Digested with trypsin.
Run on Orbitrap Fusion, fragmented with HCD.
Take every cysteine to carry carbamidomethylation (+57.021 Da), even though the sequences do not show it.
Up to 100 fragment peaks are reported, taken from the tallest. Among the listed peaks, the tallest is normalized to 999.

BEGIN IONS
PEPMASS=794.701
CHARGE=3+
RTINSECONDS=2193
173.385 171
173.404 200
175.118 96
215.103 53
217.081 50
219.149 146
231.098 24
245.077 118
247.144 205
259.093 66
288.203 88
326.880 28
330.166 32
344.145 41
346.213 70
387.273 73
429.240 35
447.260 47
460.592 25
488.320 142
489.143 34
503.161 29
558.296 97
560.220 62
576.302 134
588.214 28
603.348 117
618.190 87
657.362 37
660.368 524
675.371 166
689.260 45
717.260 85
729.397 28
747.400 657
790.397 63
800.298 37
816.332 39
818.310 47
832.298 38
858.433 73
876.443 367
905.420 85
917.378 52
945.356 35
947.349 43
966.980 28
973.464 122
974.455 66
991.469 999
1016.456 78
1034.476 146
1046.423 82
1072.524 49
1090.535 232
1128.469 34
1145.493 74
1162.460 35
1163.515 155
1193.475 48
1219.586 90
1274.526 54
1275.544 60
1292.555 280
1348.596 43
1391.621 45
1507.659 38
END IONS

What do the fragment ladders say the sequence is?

The precursor appears at m/z 794.701 with charge 3+; its neutral mass is 2381.081 Da.

y series from the C-terminal end, starting value H2O + H+ (19.018):
y1 175.118: +156.100 = R
y2 288.203: +113.085 = L/I
y3 387.273: +99.070 = V
y4 488.320: +101.047 = T
y5 603.348: +115.028 = D
y6 660.368: +57.020 = G
y7 747.400: +87.032 = S
y8 876.443: +129.043 = E
y9 991.469: +115.026 = D
y10 1090.535: +99.066 = V
y11 1219.586: +129.051 = E
From the final y ion to the full peptide (MH+): 1162.50 = a stretch that the mass alone does not identify

Starting from a proton (1.007), the b series reads from the N-terminus:
b2 247.144: +246.137 = a gap consistent with F + V
b3 346.213: +99.069 = V
b4 447.260: +101.047 = T
b5 576.302: +129.042 = E
b6 675.371: +99.069 = V
b7 790.397: +115.026 = D
b8 905.420: +115.023 = D
b9 1034.476: +129.056 = E
b10 1163.515: +129.039 = E
b11 1292.555: +129.040 = E
b12 1391.621: +99.066 = V

Result: [246.137 Da]VTEVDDEEEVDESGDTVLR, incomplete where a mass is shown. L stands for leucine or isoleucine, which have the same mass.

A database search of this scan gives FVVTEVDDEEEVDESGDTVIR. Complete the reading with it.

FV accounts for the 246.137 gap (calc. 246.137).
Calculated mass 2381.076 Da; observed 2381.081 Da.

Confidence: secure, 99%
Fragment annotation:
y1+: 175.118
internal VD: 215.103
internal ES: 217.081
a2+: 219.149
internal TE: 231.098
internal DE: 245.077
b2+: 247.144
internal EE: 259.093
y2+: 288.203
internal VTE: 330.166
internal EVD: 344.145
b3+: 346.213
y3+: 387.273
b4+: 447.260
y4+: 488.320
internal DDEE: 489.143
internal DEEE: 503.161
b5-H2O+: 558.296
b5+: 576.302
y5+: 603.348
b6-H2O+: 657.362
y6+: 660.368
b6+: 675.371
y7+: 747.400
b7+: 790.397
y8-H2O+: 858.433
y8+: 876.443
b8+: 905.420
y9-H2O+: 973.464
y9+: 991.469
b9-H2O+: 1016.456
b9+: 1034.476
y10-H2O+: 1072.524
y10+: 1090.535
b10-H2O+: 1145.493
b10+: 1163.515
y11+: 1219.586
b11+: 1292.555
b12+: 1391.621